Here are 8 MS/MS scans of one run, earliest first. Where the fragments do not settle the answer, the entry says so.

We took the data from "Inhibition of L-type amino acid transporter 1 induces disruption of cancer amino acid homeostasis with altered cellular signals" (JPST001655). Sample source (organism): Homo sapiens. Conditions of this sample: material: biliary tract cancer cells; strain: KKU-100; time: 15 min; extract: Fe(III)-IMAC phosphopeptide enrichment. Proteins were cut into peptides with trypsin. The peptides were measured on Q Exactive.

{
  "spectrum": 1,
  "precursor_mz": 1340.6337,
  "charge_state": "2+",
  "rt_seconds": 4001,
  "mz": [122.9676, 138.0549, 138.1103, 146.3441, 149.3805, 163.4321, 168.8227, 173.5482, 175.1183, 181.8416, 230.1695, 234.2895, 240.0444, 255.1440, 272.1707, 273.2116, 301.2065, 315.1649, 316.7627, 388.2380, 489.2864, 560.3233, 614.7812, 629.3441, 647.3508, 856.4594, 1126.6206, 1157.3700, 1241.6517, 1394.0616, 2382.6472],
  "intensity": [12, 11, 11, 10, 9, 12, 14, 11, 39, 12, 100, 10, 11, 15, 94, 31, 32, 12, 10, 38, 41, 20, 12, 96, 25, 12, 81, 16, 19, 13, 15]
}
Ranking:
1. (+229.16)-ASTAS(+79.97)PC(+57.02)NNNINAATAVALQEPR isolated at M+1 - possible, 45%
2. (+229.16)-ASTASPC(+57.02)NNNINAAT(+79.97)AVALQEPR isolated at M+1 - unlikely, 20%
3. (+229.16)-ASTASPC(+57.02)NNNIN(+0.98)AAT(+79.97)AVALQEPR - unlikely, 5%
4. none of these - unlikely, 30%
Ion assignments (first sequence):
| m/z | ion |
|---|---|
| 175.1183 | y1 |
| 230.1695 | whole tag |
| 255.1440 | y2-17 |
| 272.1707 | y2 |
| 273.2116 | a1 |
| 301.2065 | b1 |
| 315.1649 | int(AATA) |
| 388.2380 | b2 |
| 489.2864 | b3 |
| 560.3233 | b4 |
| 629.3441 | b5-98 |
| 1126.6206 | y11 |

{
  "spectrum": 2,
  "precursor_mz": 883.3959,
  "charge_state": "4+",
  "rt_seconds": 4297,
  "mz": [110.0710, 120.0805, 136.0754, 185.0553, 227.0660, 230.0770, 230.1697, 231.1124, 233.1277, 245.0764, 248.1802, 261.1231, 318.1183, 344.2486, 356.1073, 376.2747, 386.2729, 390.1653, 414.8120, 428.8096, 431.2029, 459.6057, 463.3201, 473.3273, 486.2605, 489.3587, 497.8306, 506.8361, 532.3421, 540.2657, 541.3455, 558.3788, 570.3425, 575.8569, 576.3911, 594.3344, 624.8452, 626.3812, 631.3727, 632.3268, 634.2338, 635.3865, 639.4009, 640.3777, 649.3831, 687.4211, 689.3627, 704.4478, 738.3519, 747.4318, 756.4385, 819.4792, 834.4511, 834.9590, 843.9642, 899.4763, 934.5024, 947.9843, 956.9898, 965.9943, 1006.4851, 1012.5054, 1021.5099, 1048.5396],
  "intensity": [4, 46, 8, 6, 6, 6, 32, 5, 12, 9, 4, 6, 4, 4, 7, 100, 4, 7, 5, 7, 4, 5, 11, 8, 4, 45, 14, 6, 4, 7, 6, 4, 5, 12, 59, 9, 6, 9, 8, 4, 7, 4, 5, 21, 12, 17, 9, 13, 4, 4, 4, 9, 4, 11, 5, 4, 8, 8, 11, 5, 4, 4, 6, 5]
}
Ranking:
1. (+229.16)-RK(+229.16)LS(+79.97)SS(+79.97)S(+79.97)EPYEEDEFNDDQSIK(+229.16) - possible, 60%
2. (+229.16)-RK(+229.16)LSS(+79.97)S(+79.97)S(+79.97)EPYEEDEFNDDQSIK(+229.16) - unlikely, 10%
3. (+229.16)-RK(+229.16)LS(+79.97)S(+79.97)S(+79.97)SEPYEEDEFNDDQSIK(+229.16) - unlikely, 10%
4. (+229.16)-RK(+229.16)LS(+79.97)S(+79.97)SS(+79.97)EPYEEDEFNDDQSIK(+229.16) - unlikely, 5%
5. none of these - unlikely, 15%
Positional isomers that this scan does not fully resolve.
Ion assignments (first sequence):
| m/z | ion |
|---|---|
| 120.0805 | immonium F |
| 136.0754 | immonium Y |
| 227.0660 | int(ED-18) |
| 230.0770 | int(ND) |
| 230.1697 | whole tag |
| 233.1277 | int(PY-28) |
| 245.0764 | int(ED) |
| 261.1231 | int(PY) |
| 376.2747 | y1 |
| 386.2729 | b1 |
| 390.1653 | int(EPY) |
| 428.8096 | b3(2+) |
| 463.3201 | b4-98(2+) |
| 489.3587 | y2 |
| 506.8361 | b5-98(2+) |
| 558.3788 | y3-18 |
| 576.3911 | y3 |
| 634.2338 | int(PYEED) |
| 687.4211 | y4-17 |
| 704.4478 | y4 |
| 738.3519 | b8-98(2+) |
| 819.4792 | y5 |
| 934.5024 | y6 |
| 1048.5396 | y7 |

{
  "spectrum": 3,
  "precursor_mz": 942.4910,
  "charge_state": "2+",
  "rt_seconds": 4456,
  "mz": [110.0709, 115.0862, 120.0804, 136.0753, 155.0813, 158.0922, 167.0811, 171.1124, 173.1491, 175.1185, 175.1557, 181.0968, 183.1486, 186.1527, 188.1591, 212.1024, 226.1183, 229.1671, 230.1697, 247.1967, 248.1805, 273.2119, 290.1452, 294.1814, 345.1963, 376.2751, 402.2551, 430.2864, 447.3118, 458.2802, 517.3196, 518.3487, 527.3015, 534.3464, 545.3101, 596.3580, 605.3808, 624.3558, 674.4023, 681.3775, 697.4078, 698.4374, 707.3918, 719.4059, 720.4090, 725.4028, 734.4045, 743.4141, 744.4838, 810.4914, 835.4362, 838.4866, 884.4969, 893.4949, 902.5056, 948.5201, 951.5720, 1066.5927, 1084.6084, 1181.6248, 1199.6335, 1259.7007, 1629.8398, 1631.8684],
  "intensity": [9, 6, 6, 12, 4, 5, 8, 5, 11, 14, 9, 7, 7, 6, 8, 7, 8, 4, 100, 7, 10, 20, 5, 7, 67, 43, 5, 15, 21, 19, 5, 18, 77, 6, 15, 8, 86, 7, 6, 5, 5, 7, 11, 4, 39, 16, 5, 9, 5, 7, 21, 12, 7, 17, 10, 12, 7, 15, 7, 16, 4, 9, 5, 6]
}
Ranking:
1. (+229.16)-DLSPTLIDN(+0.98)S(+79.97)AAK(+229.16) - possible, 60%
2. (+229.16)-DLSPT(+79.97)LIDNSAAK(+229.16) isolated at M+1 - unlikely, 20%
3. (+229.16)-DLS(+79.97)PTLIDNSAAK(+229.16) isolated at M+1 - unlikely, 5%
Ion assignments (first sequence):
| m/z | ion |
|---|---|
| 230.1697 | whole tag |
| 345.1963 | b1 |
| 376.2751 | y1 |
| 430.2864 | a2 |
| 447.3118 | y2 |
| 458.2802 | b2 |
| 517.3196 | a3 |
| 518.3487 | y3 |
| 527.3015 | b3-18 |
| 545.3101 | b3 |
| 624.3558 | b4-18 |
| 725.4028 | b5-18 |
| 743.4141 | b5 |
| 838.4866 | b6-18 |
| 893.4949 | prec-98(2+) |
| 951.5720 | b7-18 |
| 1066.5927 | b8-18 |
| 1084.6084 | b8 |
| 1181.6248 | b9-18 |
| 1199.6335 | b9 |

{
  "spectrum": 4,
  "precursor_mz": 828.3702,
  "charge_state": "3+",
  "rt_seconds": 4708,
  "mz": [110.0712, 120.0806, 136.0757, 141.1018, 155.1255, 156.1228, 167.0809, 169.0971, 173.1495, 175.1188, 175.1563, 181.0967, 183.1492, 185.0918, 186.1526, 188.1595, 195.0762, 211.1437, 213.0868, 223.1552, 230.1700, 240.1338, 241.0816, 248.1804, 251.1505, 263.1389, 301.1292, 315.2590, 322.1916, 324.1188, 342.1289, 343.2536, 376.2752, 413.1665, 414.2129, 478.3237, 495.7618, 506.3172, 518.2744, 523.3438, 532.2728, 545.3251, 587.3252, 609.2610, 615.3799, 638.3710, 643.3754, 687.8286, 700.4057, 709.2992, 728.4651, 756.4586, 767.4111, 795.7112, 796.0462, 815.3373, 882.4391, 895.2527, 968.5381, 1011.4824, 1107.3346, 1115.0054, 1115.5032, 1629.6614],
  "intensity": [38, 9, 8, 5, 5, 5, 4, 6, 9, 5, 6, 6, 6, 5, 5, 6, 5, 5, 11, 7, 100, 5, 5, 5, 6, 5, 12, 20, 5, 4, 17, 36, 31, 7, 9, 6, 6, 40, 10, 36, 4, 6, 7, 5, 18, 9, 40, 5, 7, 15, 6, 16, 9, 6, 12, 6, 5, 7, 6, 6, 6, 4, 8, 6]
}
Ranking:
1. (+229.16)-IYQFPDC(+57.02)DSDEDEDFK(+229.16) isolated at M+2 - possible, 55%
2. (+229.16)-IYQ(+0.98)FPDC(+57.02)DSDEDEDFK(+229.16) isolated at M+1 - possible, 45%
The extra dalton could be deamidation or an isotope peak.
Ion assignments (first sequence):
| m/z | ion |
|---|---|
| 120.0806 | immonium F |
| 136.0757 | immonium Y |
| 230.1700 | whole tag |
| 315.2590 | a1 |
| 343.2536 | b1 |
| 376.2752 | y1 |
| 478.3237 | a2 |
| 506.3172 | b2 |
| 523.3438 | y2 |
| 638.3710 | y3 |
| 767.4111 | y4 |
| 882.4391 | y5 |
| 1011.4824 | y6 |

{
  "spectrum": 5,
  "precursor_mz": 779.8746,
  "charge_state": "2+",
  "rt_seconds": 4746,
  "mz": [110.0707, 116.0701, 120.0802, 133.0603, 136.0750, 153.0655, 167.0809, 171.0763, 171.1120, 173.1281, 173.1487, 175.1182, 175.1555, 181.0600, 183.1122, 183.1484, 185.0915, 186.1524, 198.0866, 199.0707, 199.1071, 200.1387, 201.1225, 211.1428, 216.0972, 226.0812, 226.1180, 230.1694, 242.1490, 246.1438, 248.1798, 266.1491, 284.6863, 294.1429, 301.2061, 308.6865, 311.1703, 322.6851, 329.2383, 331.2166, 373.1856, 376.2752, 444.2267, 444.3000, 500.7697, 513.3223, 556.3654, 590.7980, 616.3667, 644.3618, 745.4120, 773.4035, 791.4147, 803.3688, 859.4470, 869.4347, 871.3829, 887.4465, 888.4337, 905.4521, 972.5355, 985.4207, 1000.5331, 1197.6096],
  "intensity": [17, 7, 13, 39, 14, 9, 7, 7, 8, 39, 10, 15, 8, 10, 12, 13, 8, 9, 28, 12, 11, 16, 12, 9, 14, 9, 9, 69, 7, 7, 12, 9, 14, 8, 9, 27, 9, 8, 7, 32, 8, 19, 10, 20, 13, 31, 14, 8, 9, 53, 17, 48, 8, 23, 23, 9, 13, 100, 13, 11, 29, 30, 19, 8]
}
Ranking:
1. (+229.16)-TLS(+79.97)MENIQSLN - confident, 99%
Calculated mass: 1557.7313 Da | Precursor error: +2.2 ppm | Cleavages seen: 6 of 10 | Order taken from the database: S3-E5, I7-S9
Ion assignments:
| m/z | ion |
|---|---|
| 133.0603 | y1 |
| 230.1694 | whole tag |
| 246.1438 | y2 |
| 331.2166 | b1 |
| 444.3000 | b2 |
| 513.3223 | b3-98 |
| 644.3618 | b4-98 |
| 773.4035 | b5-98 |
| 871.3829 | b5 |
| 887.4465 | b6-98 |
| 985.4207 | b6 |
| 1000.5331 | b7-98 |

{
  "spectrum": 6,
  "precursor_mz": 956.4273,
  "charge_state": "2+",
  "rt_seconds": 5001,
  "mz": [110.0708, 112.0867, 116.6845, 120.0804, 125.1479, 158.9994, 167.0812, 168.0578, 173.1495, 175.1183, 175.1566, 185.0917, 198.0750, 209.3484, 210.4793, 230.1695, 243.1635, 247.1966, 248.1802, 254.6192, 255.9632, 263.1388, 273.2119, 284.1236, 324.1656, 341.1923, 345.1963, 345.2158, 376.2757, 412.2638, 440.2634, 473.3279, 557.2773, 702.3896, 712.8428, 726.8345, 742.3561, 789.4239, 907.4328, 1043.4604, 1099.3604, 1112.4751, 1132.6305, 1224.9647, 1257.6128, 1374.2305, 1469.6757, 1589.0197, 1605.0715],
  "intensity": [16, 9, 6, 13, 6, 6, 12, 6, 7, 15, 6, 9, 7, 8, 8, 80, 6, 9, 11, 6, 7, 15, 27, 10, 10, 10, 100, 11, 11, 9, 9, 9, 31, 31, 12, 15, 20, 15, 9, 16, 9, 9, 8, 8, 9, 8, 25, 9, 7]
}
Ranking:
1. (+229.16)-DPDANWDS(+79.97)PSRVPF - confident, 99%
Calculated mass: 1910.8403 Da | Precursor error: -0.1 ppm | Cleavages seen: 6 of 13 | Order taken from the database: P2-D3, A4-N5, W6-D7, P9-V12, P13-F14
Ion assignments:
| m/z | ion |
|---|---|
| 112.0867 | immonium R-17 |
| 120.0804 | immonium F |
| 167.0812 | int(PS-18) |
| 185.0917 | int(PS) |
| 230.1695 | whole tag |
| 263.1388 | y2 |
| 284.1236 | int(PDA) |
| 341.1923 | int(PSR) |
| 345.1963 | b1 |
| 440.2634 | int(PSRV) |
| 557.2773 | b3 |
| 702.3896 | y6 |
| 726.8345 | b11-98(2+) |
| 742.3561 | b5 |
| 907.4328 | prec-98(2+) |
| 1043.4604 | b7 |
| 1112.4751 | b8-98 |
| 1469.6757 | y13-98 |

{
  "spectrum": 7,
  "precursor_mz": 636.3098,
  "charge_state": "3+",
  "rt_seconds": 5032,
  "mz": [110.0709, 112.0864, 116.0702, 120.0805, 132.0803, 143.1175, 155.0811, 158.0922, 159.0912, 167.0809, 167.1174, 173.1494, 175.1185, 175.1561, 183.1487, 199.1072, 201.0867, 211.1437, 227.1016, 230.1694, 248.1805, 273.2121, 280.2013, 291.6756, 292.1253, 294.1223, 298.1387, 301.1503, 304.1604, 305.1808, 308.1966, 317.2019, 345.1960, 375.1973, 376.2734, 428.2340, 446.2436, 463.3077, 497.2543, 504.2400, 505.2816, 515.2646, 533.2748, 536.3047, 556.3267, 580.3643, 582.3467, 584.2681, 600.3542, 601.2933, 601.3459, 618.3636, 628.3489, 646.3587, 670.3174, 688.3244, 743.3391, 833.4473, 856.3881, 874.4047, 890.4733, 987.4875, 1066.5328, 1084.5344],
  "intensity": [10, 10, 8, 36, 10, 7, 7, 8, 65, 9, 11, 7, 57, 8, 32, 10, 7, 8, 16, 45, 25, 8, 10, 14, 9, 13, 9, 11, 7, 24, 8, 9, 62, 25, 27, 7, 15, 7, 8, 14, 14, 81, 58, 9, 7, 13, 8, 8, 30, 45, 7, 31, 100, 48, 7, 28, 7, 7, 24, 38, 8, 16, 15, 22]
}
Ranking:
1. (+229.16)-N(+0.98)T(+79.97)SLPPLWSPEAER - probable, 90%
Calculated mass: 1905.9076 Da | Precursor error: -0.0 ppm | Cleavages seen: 10 of 13 | Order taken from the database: T2-P5
Ion assignments:
| m/z | ion |
|---|---|
| 112.0864 | immonium R-17 |
| 158.0922 | y1-17 |
| 159.0912 | immonium W |
| 175.1185 | y1 |
| 183.1487 | int(LP-28) |
| 199.1072 | int(PE-28) |
| 201.0867 | int(EA) |
| 211.1437 | int(LP) |
| 227.1016 | int(PE) |
| 230.1694 | whole tag |
| 298.1387 | int(PEA) |
| 301.1503 | y5(2+) |
| 304.1604 | y2 |
| 308.1966 | int(LPP) |
| 317.2019 | a1 |
| 345.1960 | b1 |
| 375.1973 | y3 |
| 428.2340 | b2-98 |
| 504.2400 | y4 |
| 515.2646 | b3-98 |
| 584.2681 | y5-17 |
| 601.2933 | y5 |
| 628.3489 | b4-98 |
| 670.3174 | y6-18 |
| 688.3244 | y6 |
| 856.3881 | y7-18 |
| 874.4047 | y7 |
| 987.4875 | y8 |
| 1066.5328 | y9-18 |
| 1084.5344 | y9 |

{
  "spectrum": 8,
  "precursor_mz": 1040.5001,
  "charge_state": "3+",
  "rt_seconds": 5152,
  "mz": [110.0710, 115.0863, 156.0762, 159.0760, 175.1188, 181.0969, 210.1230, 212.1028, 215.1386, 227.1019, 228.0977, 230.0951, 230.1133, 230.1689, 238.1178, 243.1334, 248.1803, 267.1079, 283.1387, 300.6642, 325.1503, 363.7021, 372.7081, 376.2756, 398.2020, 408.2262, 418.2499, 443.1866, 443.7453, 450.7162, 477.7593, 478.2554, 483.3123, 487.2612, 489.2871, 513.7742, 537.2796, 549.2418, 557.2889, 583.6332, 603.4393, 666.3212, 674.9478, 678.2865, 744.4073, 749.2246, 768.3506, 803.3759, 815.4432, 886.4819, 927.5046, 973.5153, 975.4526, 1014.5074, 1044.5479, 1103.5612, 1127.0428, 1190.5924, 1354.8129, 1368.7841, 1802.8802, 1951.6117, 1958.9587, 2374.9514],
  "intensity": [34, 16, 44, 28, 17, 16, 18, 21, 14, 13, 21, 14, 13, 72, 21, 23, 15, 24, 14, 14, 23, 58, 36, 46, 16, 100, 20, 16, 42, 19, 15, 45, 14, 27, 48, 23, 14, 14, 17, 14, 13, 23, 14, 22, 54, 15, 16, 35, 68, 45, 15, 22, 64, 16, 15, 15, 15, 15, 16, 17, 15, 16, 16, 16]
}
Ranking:
1. (+229.16)-STAPSAAASAS(+79.97)ASAAASSPAGGGAEALELLEH - likely, 75%
2. (+229.16)-STAPSAAASASASAAASS(+79.97)PAGGGAEALELLEH - unlikely, 5%
3. none of these - unlikely, 20%
Positional isomers that this scan does not fully resolve.
Ion assignments (first sequence):
| m/z | ion |
|---|---|
| 110.0710 | immonium H |
| 156.0762 | y1 |
| 212.1028 | int(SAA-18) |
| 230.1133 | int(SAA) |
| 230.1689 | whole tag |
| 267.1079 | y2-18 |
| 283.1387 | int(PAGG) |
| 398.2020 | y3 |
| 418.2499 | b2 |
| 489.2871 | b3 |
| 744.4073 | b6 |
| 815.4432 | b7 |
| 886.4819 | b8 |
| 973.5153 | b9 |
| 1044.5479 | b10 |